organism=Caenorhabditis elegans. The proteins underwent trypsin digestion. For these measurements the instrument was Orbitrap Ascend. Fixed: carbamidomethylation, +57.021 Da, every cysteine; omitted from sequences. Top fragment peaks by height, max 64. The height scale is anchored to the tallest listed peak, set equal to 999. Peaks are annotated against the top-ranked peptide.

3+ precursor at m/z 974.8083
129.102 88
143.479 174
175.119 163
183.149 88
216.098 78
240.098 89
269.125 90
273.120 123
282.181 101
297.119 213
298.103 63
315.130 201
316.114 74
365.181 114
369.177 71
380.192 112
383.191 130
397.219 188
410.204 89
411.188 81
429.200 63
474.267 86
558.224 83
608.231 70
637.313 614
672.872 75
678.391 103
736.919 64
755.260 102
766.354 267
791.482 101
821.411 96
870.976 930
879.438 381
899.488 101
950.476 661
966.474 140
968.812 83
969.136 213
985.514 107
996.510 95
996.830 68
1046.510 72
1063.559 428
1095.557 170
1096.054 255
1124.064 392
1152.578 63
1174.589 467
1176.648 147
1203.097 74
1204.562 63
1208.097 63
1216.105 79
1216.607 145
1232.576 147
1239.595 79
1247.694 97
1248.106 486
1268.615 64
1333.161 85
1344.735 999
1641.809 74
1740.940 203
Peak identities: y1 +R (175.119), y5 (637.313), y6 +E (766.354), y7 +L (879.438), y8 +A (950.476), y9 +I (1063.559), y10 +L (1176.648), y12 +PA (1344.735), y12++ (672.872), y13++ +K (736.919), y16 +PGN (1740.940), y16++ (870.976), y18++ +ND (985.514), y20++ +GY (1095.557), y21++ +G (1124.064), y22++ +T (1174.589), y23++ +M(+15.99) (1248.106), y25++ +GI (1333.161), b3 +(+42.01)-TNG (315.130), y23-CH4SO++ (1216.105), y23-NH3++ (1239.595), b2-H2O (240.098), b3-H2O (297.119), b3-NH3 (298.103), b4-H2O (410.204), b4-NH3 (411.188), b5-NH3 (558.224), p-H2O+++ (968.812), p-NH3+++ (969.136), internal TGG (216.098), internal PGN (269.125), internal PAL (282.181), internal PGNK (397.219), y20++ isotope (1096.054), y23-CH4SO++ isotope (1216.607)
Candidate peptides:
1) (+42.01)-TNGIM(+15.99)TGGYNDPGNKPALIALEPMYAR, probability 35%
2) anything else, probability 65%
Precursor neutral mass: 2921.403 Da